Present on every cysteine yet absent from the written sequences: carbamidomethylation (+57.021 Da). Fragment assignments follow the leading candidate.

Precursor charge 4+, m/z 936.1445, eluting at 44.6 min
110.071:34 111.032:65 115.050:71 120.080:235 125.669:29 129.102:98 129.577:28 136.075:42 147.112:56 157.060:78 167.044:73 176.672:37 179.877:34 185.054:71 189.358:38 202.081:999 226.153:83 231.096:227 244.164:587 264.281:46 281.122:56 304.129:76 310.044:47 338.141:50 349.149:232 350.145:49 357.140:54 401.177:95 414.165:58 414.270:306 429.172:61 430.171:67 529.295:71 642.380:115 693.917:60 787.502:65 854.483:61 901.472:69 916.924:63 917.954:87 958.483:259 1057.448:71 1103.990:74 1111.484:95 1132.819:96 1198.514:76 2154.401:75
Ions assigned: y1 = 147.112, y2 = 244.164, y4 = 414.270, y5 = 529.295, y6 = 642.380, y10 = 958.483, y22^2+ = 1111.484, b2 = 202.081, b3 = 349.149, y1-H2O = 129.102, y2-H2O = 226.153, b2-NH3 = 185.054, b4-NH3 = 429.172, GG internal = 115.050, PGSD internal = 357.140, immonium H = 110.071, immonium F = 120.080
Assignment: SNFPMGPGSDGPMGGMGGM(+15.99)EPHHMNGSLGSGDIDGLPK
Assignment confidence: 35%
Could also be: SNFPMGPGSDGPMGGMGGMEPHHM(+15.99)NGSLGSGDIDGLPK - 35%; SNFPMGPGSDGPMGGM(+15.99)GGMEPHHMNGSLGSGDIDGLPK - 10%; SNFPMGPGSDGPM(+15.99)GGMGGMEPHHMNGSLGSGDIDGLPK - 5%
The site of the modification is ambiguous.
Measured neutral mass: 3740.549 Da

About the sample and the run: The material is from Homo sapiens. Proteins were subjected to digestion with trypsin. For these spectra the fragmentation method was HCD.